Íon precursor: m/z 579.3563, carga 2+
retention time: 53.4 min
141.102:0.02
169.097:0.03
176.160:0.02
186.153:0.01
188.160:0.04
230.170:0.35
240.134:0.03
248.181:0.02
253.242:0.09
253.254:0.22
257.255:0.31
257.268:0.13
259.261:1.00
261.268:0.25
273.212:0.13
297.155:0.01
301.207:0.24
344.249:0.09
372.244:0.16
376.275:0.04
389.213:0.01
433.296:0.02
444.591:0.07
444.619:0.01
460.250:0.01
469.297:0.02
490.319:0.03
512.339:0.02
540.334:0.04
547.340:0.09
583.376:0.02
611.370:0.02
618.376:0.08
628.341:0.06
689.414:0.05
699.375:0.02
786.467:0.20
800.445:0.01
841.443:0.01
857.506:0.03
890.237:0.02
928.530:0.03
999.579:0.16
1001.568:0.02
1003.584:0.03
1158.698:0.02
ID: [TMT6plex]-AAPAAGGGK[TMT6plex] - 99%
Elemental formula: C45[13C]8H90N12[15N]2O14
Theoretical neutral mass: 1156.6970 Da
Cleavages seen: 8 of 8
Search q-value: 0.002
Measured neutral mass: 1156.698 Da
Order not shown by the fragments: none
Identified fragments: 230.170 cleaved tag, 240.134 APA internal, 273.212 a1, 297.155 PAAG internal, 301.207 b1, 344.249 a2, 372.244 b2, 376.275 y1, 433.296 y2, 469.297 b3, 490.319 y3, 512.339 a4, 540.334 b4, 547.340 y4, 583.376 a5, 611.370 b5, 618.376 y5, 689.414 y6, 786.467 y7, 857.506 y8

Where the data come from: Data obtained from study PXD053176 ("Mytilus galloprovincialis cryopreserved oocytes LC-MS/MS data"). Taxon: Mytilus galloprovincialis. The sample: material: oocytes; multiplexed conditions: seawater control, DMSO 1.5 M, ethylene glycol 1.5 M, each cryoprotectant with flash freezing or monitored slow freezing; fraction: 5. Digestion: trypsin. Spectra from LTQ Orbitrap Elite.